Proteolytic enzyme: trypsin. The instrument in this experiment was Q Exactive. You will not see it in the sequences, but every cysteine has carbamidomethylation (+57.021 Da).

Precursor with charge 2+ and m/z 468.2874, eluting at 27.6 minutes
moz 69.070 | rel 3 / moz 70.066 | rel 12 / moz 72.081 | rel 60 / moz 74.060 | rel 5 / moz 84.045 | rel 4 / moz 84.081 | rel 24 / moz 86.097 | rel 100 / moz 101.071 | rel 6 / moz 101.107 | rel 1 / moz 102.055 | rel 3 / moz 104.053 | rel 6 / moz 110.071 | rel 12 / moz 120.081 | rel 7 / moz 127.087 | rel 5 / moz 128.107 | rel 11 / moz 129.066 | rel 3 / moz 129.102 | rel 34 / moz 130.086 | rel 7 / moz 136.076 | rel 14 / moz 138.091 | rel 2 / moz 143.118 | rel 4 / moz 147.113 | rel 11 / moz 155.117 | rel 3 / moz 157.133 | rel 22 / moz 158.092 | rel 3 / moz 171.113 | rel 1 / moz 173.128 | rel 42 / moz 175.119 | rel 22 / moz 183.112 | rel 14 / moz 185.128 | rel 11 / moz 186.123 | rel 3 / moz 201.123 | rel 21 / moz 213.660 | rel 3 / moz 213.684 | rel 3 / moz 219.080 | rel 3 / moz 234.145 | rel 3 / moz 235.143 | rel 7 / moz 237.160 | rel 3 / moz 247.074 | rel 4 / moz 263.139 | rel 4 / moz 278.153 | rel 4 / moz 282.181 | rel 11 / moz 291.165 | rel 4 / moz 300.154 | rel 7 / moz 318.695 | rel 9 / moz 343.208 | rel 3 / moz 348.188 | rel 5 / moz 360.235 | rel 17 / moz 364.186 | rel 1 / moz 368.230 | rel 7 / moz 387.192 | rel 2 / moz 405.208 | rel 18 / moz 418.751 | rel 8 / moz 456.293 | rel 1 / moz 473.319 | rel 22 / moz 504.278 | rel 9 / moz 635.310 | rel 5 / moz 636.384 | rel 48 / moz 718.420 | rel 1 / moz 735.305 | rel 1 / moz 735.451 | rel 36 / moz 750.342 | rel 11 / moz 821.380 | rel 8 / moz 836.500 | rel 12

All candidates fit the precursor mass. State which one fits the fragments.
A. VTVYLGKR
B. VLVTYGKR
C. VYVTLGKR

VTVYLGKR (A).

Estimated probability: 99%
Annotation: 72.08 Imm-V; 74.06 Imm-T; 84.08 Imm-K-NH3; 86.10 Imm-L/I; 101.11 Imm-K; 136.08 Imm-Y; 143.12 internal LG-CO; 158.09 y1-NH3; 171.11 internal LG; 173.13 a2; 175.12 y1; 183.11 b2-H2O; 186.12 internal GK; 201.12 b2; 235.14 internal VY-CO; 237.16 y4²⁺; 263.14 internal VY; 282.18 b3-H2O; 318.70 y5²⁺; 343.21 y3-NH3; 360.24 y3; 364.19 internal TVY; 368.23 y6²⁺; 418.75 y7²⁺; 456.29 y4-NH3; 473.32 y4; 636.38 y5; 718.42 y6-NH3; 735.45 y6; 836.50 y7